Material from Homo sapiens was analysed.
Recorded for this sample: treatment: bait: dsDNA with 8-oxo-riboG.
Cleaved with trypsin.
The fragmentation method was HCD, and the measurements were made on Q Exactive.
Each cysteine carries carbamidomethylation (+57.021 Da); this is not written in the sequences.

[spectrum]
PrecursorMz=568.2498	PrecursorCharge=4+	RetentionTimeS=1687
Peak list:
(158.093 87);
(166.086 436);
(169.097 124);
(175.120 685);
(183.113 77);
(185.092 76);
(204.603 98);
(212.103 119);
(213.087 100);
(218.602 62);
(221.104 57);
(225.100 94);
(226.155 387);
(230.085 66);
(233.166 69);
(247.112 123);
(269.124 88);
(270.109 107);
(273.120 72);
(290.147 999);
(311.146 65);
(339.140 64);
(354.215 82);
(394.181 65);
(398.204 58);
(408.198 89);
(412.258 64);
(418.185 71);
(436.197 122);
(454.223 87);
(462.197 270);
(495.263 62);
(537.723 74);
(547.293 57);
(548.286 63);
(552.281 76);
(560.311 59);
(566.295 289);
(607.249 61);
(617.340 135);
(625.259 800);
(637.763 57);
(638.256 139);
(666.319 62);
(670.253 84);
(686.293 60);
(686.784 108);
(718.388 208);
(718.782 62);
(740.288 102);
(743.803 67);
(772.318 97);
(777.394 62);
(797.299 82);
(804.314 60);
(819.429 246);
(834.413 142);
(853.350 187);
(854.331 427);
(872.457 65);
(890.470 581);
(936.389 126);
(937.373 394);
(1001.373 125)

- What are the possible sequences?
  APKPDGPGGGPGGSHM[Oxidation]GGN[Deamidated]YGDDR
Confidence: near certain, 99%

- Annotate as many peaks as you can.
  158.093	y1-NH3+
169.097	b2+
175.120	y1+
185.092	PD-CO internal
212.103	GPG internal
213.087	PD internal
225.100	SH internal
226.155	PK internal
269.124	GPGG internal
270.109	PDG internal
273.120	y2-NH3+
290.147	y2+
339.140	GGSH internal
398.204	KPDG internal
436.197	PGGSH internal
462.197	y4+
548.286	b6-H2O+
566.295	b6+
607.249	y5-H2O+
625.259	y5+
638.256	y13-CH4SO++
670.253	y13++
686.784	y14-CH4SO++
718.782	y14++
740.288	y6+
772.318	y17-CH4SO++
777.394	b9+
804.314	y17++
834.413	b10+
854.331	y8+
937.373	y9-CH4SO+
1001.373	y9+

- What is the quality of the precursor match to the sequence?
  By calculation the m/z is 568.2436, which means an error of +10.9 ppm.

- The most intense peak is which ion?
  The annotation at m/z 290.147 is y2+, which stands for the last 2 residues (DR), charge 1+.

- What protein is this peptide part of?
  RNA-binding protein FUS (FUS, P35637), residues 449 to 472.